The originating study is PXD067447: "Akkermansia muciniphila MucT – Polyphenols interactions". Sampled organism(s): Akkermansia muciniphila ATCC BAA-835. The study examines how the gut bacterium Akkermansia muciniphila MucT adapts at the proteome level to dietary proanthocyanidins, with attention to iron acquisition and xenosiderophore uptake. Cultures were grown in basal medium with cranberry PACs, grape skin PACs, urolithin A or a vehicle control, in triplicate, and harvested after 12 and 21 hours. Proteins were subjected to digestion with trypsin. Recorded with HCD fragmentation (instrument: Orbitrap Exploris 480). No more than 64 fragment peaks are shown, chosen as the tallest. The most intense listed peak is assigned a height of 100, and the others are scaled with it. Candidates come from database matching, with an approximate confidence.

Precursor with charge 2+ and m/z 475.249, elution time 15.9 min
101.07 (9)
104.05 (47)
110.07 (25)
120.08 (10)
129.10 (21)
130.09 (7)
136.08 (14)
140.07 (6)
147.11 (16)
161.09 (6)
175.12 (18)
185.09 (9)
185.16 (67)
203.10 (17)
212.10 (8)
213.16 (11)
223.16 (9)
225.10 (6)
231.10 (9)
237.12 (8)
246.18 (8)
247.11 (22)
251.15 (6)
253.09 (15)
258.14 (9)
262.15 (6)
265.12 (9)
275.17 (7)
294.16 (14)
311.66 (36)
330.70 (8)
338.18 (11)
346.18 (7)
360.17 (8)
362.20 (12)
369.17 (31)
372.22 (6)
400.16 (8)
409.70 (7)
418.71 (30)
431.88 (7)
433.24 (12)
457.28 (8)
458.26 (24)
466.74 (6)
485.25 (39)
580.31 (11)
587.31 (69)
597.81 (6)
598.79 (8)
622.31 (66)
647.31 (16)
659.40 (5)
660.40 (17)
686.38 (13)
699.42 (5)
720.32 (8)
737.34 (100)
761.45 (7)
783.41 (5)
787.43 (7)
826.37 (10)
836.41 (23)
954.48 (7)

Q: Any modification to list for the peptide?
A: None to report.

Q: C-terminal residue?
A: R (arginine).

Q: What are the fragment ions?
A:
m/z 175.12: y1
m/z 338.18: y2
m/z 485.25: y3
m/z 622.31: y4
m/z 311.66: y4^2+
m/z 737.34: y5
m/z 369.17: y5^2+
m/z 836.41: y6
m/z 418.71: y6^2+
m/z 213.16: b2
m/z 720.32: y5-NH3
m/z 360.17: y5-H2O^2+
m/z 409.70: y6-H2O^2+
m/z 185.16: a2
m/z 466.74: parent-NH3^2+
m/z 225.10: int DH-CO
m/z 253.09: int DH
m/z 400.16: int DHF
m/z 110.07: immonium H
m/z 120.08: immonium F
m/z 136.08: immonium Y

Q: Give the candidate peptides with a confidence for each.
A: LVDHFYR (confident)
Apparently also in the isolation window: MPNQKDMFASQK/3 at m/z 475.56, with y1 147.11, y2 275.17, y3 362.20, y4 433.24, y5 580.31, y7 826.37, y8 954.48